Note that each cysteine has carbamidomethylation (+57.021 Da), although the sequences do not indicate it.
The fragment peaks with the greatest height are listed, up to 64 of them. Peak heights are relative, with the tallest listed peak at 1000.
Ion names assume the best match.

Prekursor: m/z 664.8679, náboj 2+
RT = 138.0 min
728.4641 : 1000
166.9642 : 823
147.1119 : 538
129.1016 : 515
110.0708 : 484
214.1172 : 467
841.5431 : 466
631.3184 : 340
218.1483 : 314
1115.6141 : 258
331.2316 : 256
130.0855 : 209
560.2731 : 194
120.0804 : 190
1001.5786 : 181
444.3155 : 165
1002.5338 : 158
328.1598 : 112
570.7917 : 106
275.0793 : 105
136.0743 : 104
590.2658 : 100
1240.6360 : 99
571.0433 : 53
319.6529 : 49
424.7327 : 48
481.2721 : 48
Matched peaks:
  129.1016 y1-H2O
  130.0855 y1-NH3
  147.1119 y1
  214.1172 b2
  218.1483 y2
  275.0793 int. NC
  328.1598 b3
  331.2316 y3
  444.3155 y4
  728.4641 y7
  841.5431 y8
  1001.5786 y9
  1115.6141 y10
Peptide call: VNNCIGQVLLAK 0.99
Mods: only the fixed ones; Chemical formula: C57H101N17O17S; Calculated mass: 1327.7282 Da; Precursor mass error: -5.2 ppm; Bond coverage: 8 of 11; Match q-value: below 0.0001; Protein: Tryptophan synthase beta chain (trpB, Q88RP6); Location: 96-107; Taxon: Pseudomonas putida; Precursor neutral mass: 1327.721 Da; Order taken from the database: V1-N2, G6-V8

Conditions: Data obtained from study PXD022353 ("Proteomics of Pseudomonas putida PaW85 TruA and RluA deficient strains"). Biological source: Pseudomonas putida KT2440. Experimental condition: strain: PaW85 (KT2440 isogenic); material: whole cells; genotype: wild type; medium: M9 glucose + casamino acids; time: mid-log phase. The peptides come from proteins digested with trypsin. Instrument for these spectra: LTQ Orbitrap XL.